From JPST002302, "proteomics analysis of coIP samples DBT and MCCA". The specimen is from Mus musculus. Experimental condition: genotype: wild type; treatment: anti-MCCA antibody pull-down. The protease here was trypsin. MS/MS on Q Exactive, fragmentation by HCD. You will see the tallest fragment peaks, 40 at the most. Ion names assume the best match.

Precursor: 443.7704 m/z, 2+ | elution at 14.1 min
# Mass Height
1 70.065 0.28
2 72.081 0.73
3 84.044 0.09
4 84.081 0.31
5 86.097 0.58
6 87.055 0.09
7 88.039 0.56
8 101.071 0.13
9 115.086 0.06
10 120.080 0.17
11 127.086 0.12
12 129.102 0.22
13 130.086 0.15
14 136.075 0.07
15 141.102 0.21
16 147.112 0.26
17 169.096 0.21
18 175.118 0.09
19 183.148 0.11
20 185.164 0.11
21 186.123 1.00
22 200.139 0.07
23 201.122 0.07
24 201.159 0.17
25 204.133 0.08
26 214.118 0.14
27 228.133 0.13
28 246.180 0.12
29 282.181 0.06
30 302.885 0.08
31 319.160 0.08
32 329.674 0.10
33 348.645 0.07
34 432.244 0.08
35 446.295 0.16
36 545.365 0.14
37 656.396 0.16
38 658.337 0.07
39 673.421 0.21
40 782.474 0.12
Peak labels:
147.112: y1
246.180: y2
446.295: y4
545.365: y5
673.421: y6
214.118: b2
129.102: y1-H2O
130.086: y1-NH3
656.396: y6-NH3
87.055: a1
186.123: a2
200.139: int VQ-CO
201.122: int SL
228.133: int VQ
72.081: immonium V
84.044: immonium Q-NH3
84.081: immonium K-NH3
86.097: immonium L/I
101.071: immonium Q
Interpretation: NVQVSLVK
Estimated confidence: 99%
Modifications: none
Monoisotopic mass: 885.5284 Da
Mass error: -2.4 ppm
Precursor neutral mass: 885.526 Da
Order not shown by the fragments: N1-V2, S5-L6